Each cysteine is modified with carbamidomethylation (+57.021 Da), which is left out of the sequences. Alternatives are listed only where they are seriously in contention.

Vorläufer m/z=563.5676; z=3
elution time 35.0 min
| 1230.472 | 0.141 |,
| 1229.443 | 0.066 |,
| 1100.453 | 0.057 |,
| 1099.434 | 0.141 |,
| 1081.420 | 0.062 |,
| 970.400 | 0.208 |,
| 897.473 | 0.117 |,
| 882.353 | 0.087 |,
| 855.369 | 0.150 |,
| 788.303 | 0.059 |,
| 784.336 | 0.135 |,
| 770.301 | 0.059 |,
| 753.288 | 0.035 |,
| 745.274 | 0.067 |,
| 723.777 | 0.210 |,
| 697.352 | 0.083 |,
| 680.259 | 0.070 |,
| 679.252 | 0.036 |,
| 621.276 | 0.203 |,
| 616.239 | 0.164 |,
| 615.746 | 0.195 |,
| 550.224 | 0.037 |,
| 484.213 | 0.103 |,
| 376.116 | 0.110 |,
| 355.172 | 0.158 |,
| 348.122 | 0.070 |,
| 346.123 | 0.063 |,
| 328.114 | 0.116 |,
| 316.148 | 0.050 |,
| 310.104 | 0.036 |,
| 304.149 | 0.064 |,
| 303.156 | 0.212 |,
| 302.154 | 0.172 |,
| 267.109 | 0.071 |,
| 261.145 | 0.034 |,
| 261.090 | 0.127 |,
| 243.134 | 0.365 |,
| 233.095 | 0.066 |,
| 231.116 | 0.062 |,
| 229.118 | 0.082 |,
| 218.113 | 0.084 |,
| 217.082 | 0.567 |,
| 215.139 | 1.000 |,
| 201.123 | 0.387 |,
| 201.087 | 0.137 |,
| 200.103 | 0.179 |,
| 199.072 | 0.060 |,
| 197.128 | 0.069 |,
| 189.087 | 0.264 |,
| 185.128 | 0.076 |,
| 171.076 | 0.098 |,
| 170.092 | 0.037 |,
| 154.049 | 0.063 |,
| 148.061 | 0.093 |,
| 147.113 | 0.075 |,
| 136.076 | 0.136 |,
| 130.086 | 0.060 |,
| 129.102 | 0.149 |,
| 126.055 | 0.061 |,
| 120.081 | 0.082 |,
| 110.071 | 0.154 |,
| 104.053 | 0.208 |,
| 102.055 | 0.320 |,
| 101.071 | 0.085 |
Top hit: LESEMEDAYHEHQA - 99%
Elemental formula: C70H101N19O28S
Calculated monoisotopic mass: 1687.6784 Da
Bonds covered: 12 of 13
Organism: Homo sapiens
Neutral mass: 1687.681 Da
Fragment annotation:
| 1230.472 | 0.141 | (y10),
| 1229.443 | 0.066 | (unassigned),
| 1100.453 | 0.057 | (unassigned),
| 1099.434 | 0.141 | (y9),
| 1081.420 | 0.062 | (y9-H2O),
| 970.400 | 0.208 | (y8),
| 897.473 | 0.117 | (unassigned),
| 882.353 | 0.087 | (unassigned),
| 855.369 | 0.150 | (y7),
| 788.303 | 0.059 | (y13++),
| 784.336 | 0.135 | (y6),
| 770.301 | 0.059 | (unassigned),
| 753.288 | 0.035 | (unassigned),
| 745.274 | 0.067 | (unassigned),
| 723.777 | 0.210 | (y12++),
| 697.352 | 0.083 | (unassigned),
| 680.259 | 0.070 | (y11++),
| 679.252 | 0.036 | (unassigned),
| 621.276 | 0.203 | (y5),
| 616.239 | 0.164 | (unassigned),
| 615.746 | 0.195 | (y10++),
| 550.224 | 0.037 | (y9++),
| 484.213 | 0.103 | (y4),
| 376.116 | 0.110 | (int(MED)),
| 355.172 | 0.158 | (y3),
| 348.122 | 0.070 | (int(SEM)),
| 346.123 | 0.063 | (int(ESE)),
| 328.114 | 0.116 | (int(ESE-H2O)),
| 316.148 | 0.050 | (unassigned),
| 310.104 | 0.036 | (unassigned),
| 304.149 | 0.064 | (unassigned),
| 303.156 | 0.212 | (unassigned),
| 302.154 | 0.172 | (unassigned),
| 267.109 | 0.071 | (int(HE)),
| 261.145 | 0.034 | (unassigned),
| 261.090 | 0.127 | (int(EM)),
| 243.134 | 0.365 | (b2),
| 233.095 | 0.066 | (int(EM-CO)),
| 231.116 | 0.062 | (unassigned),
| 229.118 | 0.082 | (unassigned),
| 218.113 | 0.084 | (y2),
| 217.082 | 0.567 | (int(ES)),
| 215.139 | 1.000 | (a2),
| 201.123 | 0.387 | (unassigned),
| 201.087 | 0.137 | (y2-NH3),
| 200.103 | 0.179 | (y2-H2O),
| 199.072 | 0.060 | (int(ES-H2O)),
| 197.128 | 0.069 | (unassigned),
| 189.087 | 0.264 | (int(ES-CO)),
| 185.128 | 0.076 | (unassigned),
| 171.076 | 0.098 | (unassigned),
| 170.092 | 0.037 | (unassigned),
| 154.049 | 0.063 | (unassigned),
| 148.061 | 0.093 | (unassigned),
| 147.113 | 0.075 | (unassigned),
| 136.076 | 0.136 | (imm(Y)),
| 130.086 | 0.060 | (unassigned),
| 129.102 | 0.149 | (unassigned),
| 126.055 | 0.061 | (unassigned),
| 120.081 | 0.082 | (unassigned),
| 110.071 | 0.154 | (imm(H)),
| 104.053 | 0.208 | (imm(M)),
| 102.055 | 0.320 | (imm(E)),
| 101.071 | 0.085 | (imm(Q))

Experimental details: Material from Homo sapiens was analysed. The sample: method: Q Exactive, LC-MS/MS. The fragmentation method was HCD.